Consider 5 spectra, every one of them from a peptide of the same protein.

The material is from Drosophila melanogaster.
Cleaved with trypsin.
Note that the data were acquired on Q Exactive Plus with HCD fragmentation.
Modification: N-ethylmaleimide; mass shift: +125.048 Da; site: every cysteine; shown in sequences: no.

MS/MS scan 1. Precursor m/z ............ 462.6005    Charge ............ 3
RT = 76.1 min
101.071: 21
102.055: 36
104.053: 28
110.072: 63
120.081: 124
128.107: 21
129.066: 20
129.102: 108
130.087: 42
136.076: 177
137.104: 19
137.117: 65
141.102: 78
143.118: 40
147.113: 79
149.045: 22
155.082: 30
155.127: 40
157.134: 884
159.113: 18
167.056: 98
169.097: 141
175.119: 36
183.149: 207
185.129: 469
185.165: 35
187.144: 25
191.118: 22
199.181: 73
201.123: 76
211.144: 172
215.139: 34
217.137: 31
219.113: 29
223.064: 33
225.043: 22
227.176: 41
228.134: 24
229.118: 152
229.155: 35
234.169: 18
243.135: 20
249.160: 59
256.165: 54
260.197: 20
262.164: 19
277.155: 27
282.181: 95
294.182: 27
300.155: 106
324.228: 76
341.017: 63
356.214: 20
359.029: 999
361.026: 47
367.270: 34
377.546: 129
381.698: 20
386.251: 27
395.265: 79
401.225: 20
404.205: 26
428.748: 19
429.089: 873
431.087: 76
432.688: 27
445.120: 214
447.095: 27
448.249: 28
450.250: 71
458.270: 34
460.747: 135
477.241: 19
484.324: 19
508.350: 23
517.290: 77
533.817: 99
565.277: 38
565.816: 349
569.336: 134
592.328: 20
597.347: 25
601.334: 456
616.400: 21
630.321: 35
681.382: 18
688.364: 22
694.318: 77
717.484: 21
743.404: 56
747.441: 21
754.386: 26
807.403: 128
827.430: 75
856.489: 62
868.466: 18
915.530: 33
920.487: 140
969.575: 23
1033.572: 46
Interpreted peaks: 147.113 is y1 +K, 450.250 is y3 +M[Oxidation]R, 565.277 is y4 +D, 694.318 is y5 +E, 807.403 is y6 +L, 404.205 is y6 2+, 920.487 is y7 +L, 460.747 is y7 2+, 1033.572 is y8 +I, 517.290 is y8 2+, 565.816 is y9 2+ +P, 377.546 is y9 3+, 601.334 is y10 2+ +A, 401.225 is y10 3+, 185.129 is b2 +AI, 256.165 is b3 +A, 129.102 is y1-H2O, 130.087 is y1-NH3, 386.251 is y3-CH4SO, 630.321 is y5-CH4SO, 743.404 is y6-CH4SO, 856.489 is y7-CH4SO, 428.748 is y7-CH4SO 2+, 969.575 is y8-CH4SO, 533.817 is y9-CH4SO 2+, 569.336 is y10-CH4SO 2+, 592.328 is y10-H2O 2+, 157.134 is a2, 282.181 is IAP internal, 324.228 is PIL internal, 395.265 is IAPI internal, 681.382 is PILLED internal, 102.055 is imm. E, 104.053 is imm. M
Potential peptides:
* AIAPILLEDM[Oxidation]RK: confident, 99%

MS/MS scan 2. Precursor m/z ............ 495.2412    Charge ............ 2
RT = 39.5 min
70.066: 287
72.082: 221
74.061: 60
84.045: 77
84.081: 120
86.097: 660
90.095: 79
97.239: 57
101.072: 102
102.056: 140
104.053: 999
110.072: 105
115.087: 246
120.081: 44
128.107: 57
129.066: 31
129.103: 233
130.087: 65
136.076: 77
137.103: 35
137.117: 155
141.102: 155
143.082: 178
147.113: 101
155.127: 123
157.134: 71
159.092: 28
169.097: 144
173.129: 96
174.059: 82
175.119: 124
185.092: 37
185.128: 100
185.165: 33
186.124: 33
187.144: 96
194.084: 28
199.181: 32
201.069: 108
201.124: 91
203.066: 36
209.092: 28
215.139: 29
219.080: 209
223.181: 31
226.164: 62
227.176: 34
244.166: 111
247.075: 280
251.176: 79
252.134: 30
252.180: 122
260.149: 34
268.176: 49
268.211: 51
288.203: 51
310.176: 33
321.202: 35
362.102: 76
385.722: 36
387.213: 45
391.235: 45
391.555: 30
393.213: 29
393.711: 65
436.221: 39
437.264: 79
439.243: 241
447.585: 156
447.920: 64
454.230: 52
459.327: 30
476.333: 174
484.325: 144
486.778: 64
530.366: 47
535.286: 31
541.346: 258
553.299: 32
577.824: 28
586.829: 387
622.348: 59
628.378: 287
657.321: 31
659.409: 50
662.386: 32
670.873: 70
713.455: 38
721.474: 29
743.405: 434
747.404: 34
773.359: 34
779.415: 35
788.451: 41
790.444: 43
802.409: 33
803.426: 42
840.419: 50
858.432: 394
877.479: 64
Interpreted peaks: 175.119 is y1 +R, 288.203 is y2 +I, 484.325 is y4 +PV, 541.346 is y5 +G, 628.378 is y6 +S, 743.405 is y7 +D, 858.432 is y8 +D, 247.075 is b2 +MD, 362.102 is b3 +D, 840.419 is y8-H2O, 219.080 is a2, 203.066 is DS internal, 70.066 is imm. P, 72.082 is imm. V, 86.097 is imm. L/I, 104.053 is imm. M
Potential peptides:
* MDDSGPVIR: confident, 99%

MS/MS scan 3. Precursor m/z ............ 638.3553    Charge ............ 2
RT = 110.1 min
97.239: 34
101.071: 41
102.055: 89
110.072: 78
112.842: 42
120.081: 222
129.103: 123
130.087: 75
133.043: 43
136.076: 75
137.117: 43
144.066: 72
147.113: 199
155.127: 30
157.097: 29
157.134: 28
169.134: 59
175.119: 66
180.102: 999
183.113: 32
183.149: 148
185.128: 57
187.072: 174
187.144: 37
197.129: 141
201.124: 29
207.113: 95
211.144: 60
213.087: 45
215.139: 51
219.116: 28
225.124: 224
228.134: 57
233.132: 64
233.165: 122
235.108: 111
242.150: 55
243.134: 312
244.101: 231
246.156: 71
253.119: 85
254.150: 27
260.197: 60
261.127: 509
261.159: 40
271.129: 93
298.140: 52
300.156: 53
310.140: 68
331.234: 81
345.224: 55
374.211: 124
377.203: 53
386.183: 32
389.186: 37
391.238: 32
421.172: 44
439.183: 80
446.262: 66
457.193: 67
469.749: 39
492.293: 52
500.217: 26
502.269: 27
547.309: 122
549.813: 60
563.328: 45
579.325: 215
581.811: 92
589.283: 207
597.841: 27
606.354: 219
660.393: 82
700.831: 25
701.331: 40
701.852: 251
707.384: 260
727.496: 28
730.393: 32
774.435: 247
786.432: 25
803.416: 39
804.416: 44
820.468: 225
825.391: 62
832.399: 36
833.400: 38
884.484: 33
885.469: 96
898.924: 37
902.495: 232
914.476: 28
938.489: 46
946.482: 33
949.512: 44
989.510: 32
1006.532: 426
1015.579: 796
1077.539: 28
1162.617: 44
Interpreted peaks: 147.113 is y1 +K, 260.197 is y2 +L, 331.234 is y3 +A, 446.262 is y4 +D, 547.309 is y5 +T, 660.393 is y6 +L, 774.435 is y7 +N, 902.495 is y8 +Q, 1015.579 is y9 +L, 1162.617 is y10 +M[Oxidation], 581.811 is y10 2+, 261.127 is b2 +IM[Oxidation], 374.211 is b3 +L, 502.269 is b4 +Q, 129.103 is y1-H2O, 130.087 is y1-NH3, 884.484 is y8-H2O, 885.469 is y8-NH3, 549.813 is y10-CH4SO 2+, 197.129 is b2-CH4SO, 233.132 is a2, 606.354 is prec-CH4SO 2+, 300.156 is DAL internal, 389.186 is M[Oxidation]LQ internal, 101.071 is imm. Q
Potential peptides:
* IM[Oxidation]LQNLTDALK: confident, 99%

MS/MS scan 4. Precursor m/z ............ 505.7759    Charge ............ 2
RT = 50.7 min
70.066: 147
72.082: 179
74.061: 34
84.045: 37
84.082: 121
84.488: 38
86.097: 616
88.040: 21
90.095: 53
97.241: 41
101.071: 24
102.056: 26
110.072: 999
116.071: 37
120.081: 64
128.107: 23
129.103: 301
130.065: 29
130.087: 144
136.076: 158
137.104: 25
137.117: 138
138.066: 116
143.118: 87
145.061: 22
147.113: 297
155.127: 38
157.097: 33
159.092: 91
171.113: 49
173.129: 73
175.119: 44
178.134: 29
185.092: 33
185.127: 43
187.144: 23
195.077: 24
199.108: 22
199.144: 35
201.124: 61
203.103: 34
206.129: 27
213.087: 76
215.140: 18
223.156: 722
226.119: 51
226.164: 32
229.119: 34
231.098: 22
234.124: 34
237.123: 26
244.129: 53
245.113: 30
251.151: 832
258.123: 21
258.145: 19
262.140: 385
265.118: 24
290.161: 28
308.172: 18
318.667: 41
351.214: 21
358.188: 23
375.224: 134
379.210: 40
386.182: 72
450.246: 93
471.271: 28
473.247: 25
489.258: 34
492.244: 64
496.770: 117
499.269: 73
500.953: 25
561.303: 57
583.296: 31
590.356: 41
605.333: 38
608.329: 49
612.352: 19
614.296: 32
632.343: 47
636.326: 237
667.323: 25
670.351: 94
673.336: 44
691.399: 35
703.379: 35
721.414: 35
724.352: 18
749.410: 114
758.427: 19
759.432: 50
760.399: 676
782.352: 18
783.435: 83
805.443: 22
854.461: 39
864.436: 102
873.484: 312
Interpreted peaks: 147.113 is y1 +K, 262.140 is y2 +D, 375.224 is y3 +I, 561.303 is y4 +W, 632.343 is y5 +A, 703.379 is y6 +A, 760.399 is y7 +G, 873.484 is y8 +L, 251.151 is b2 +HL, 308.172 is b3 +G, 379.210 is b4 +A, 450.246 is b5 +A, 636.326 is b6 +W, 318.667 is b6 2+, 749.410 is b7 +I, 864.436 is b8 +D, 129.103 is y1-H2O, 130.087 is y1-NH3, 244.129 is y2-H2O, 245.113 is y2-NH3, 290.161 is b3-H2O, 223.156 is a2, 351.214 is a4, 608.329 is a6, 721.414 is a7, 496.770 is prec-H2O 2+, 143.118 is LG-CO internal, 171.113 is LG internal, 201.124 is ID-CO internal, 229.119 is ID internal, 258.123 is AW internal, 386.182 is GAAW internal, 84.082 is imm. K-NH3, 86.097 is imm. L/I, 88.040 is imm. D, 110.072 is imm. H, 159.092 is imm. W
Potential peptides:
* HLGAAWIDK: confident, 99%

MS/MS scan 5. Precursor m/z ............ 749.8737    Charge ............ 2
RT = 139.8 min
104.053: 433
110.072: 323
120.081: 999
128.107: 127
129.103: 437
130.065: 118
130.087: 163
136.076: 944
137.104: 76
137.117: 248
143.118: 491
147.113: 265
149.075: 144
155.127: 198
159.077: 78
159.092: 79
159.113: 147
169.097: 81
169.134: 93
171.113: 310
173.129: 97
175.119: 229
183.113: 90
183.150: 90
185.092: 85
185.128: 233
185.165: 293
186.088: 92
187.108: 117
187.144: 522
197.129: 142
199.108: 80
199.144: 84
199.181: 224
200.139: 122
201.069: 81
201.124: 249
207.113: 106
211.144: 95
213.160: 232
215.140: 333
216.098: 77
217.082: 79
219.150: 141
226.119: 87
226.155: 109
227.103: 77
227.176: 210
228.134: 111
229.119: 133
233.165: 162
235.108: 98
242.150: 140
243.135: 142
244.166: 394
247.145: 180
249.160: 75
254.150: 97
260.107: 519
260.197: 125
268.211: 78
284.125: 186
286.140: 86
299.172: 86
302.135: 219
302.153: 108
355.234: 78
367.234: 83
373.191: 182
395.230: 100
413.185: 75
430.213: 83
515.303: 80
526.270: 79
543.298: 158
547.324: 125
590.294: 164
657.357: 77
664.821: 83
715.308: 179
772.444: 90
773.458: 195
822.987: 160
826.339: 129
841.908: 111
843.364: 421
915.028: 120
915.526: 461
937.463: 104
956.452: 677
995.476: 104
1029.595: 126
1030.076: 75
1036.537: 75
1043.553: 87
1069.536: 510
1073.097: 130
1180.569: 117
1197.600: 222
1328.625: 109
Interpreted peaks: 147.113 is y1 +K, 244.166 is y2 +P, 715.308 is y5 +NCE, 843.364 is y6 +Q, 956.452 is y7 +I, 1069.536 is y8 +L, 1197.600 is y9 +Q, 1328.625 is y10 +M, 664.821 is y10 2+, 171.113 is b2 +GI, 302.153 is b3 +M, 430.213 is b4 +Q, 543.298 is b5 +L, 129.103 is y1-H2O, 130.087 is y1-NH3, 226.155 is y2-H2O, 826.339 is y6-NH3, 1180.569 is y9-NH3, 590.294 is y9-H2O 2+, 413.185 is b4-NH3, 526.270 is b5-NH3, 143.118 is a2, 515.303 is a5, 355.234 is QLI internal, 373.191 is IMQ internal, 104.053 is imm. M
Potential peptides:
* GIMQLIQNCEPK: confident, 99%

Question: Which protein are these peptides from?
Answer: Integrator complex subunit 11 (IntS11, Q9VAH9).

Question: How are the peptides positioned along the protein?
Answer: AIAPILLEDMRK (98-109), HLGAAWIDK (186-194), GIMQLIQNCEPK (397-408), IMLQNLTDALK (492-502), MDDSGPVIR (519-527).

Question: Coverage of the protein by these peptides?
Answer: 9% (53 of 597 residues).